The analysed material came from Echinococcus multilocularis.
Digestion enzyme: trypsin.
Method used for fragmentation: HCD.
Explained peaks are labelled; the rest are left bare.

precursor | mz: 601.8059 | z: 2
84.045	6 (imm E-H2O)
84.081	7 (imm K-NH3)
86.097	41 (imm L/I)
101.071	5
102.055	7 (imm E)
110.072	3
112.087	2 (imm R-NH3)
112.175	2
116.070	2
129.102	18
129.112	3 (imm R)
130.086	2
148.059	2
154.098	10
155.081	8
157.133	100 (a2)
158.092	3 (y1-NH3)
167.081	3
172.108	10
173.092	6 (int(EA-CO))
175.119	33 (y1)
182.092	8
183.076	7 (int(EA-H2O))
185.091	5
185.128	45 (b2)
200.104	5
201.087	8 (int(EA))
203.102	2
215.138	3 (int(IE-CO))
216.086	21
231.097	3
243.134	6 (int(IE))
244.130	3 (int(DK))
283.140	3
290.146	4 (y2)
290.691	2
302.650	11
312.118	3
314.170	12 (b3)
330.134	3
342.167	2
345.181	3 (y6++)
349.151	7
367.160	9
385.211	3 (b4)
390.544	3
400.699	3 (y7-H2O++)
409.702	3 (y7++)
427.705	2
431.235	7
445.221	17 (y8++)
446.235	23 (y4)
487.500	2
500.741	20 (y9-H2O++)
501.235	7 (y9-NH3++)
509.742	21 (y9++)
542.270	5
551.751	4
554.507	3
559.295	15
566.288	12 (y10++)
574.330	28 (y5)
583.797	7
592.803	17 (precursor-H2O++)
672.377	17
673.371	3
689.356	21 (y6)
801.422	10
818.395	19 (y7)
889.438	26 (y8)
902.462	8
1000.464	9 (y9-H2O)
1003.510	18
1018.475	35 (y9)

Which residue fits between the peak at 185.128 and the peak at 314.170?
The match is glutamate (E): gap 129.042, residue mass 129.043.

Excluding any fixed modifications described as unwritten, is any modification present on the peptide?
No modification to report.

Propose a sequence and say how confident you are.
AIEAEDKGVDR
Estimated probability: 99%

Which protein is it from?
Calcium uniporter protein (A0A068Y265), residues 78 to 88.

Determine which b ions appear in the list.
b2, b3 and b4.